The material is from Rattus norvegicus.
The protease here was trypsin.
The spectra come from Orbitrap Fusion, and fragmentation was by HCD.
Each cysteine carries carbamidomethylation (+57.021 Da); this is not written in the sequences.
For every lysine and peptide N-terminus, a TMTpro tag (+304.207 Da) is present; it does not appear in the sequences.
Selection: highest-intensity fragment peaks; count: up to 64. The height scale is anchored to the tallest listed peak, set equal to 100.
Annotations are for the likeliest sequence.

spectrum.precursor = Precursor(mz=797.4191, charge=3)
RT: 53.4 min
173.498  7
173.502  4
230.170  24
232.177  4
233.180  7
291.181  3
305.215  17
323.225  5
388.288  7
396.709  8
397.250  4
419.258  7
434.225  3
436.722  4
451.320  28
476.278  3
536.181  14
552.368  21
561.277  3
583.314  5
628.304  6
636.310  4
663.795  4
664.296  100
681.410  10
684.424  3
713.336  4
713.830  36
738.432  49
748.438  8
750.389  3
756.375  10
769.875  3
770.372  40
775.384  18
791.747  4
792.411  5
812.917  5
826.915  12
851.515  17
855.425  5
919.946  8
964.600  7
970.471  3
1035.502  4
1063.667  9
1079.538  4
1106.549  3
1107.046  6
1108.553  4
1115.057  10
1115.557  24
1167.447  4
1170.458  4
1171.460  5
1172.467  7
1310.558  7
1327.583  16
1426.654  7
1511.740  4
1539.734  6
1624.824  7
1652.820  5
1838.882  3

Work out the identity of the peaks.
mz,ion
451.320,y1 +K
552.368,y2 +T
681.410,y3 +E
738.432,y4 +G
851.515,y5 +I
964.600,y6 +L
1063.667,y7 +V
419.258,b1 +N
476.278,b2 +G
636.310,b3 +C
792.411,b4 +R
396.709,b4^2
1327.583,b8
664.296,b8^2
1426.654,b9 +V
713.830,b9^2
1539.734,b10 +L
770.372,b10^2
1652.820,b11 +I
826.915,b11^2
855.425,b12^2 +G
1838.882,b13 +E
919.946,b13^2
970.471,b14^2 +T
775.384,b4-17
436.722,b5-17^2
1035.502,b6-17
1310.558,b8-17
1511.740,a10
1624.824,a11
791.747,p-17^3
536.181,PYCD internal
305.215,intact tag

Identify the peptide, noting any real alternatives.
{"NGCRPYCDVLIGETK": 0.99}

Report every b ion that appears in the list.
b1, b2, b3, b4, b8, b9, b10, b11, b12, b13 and b14.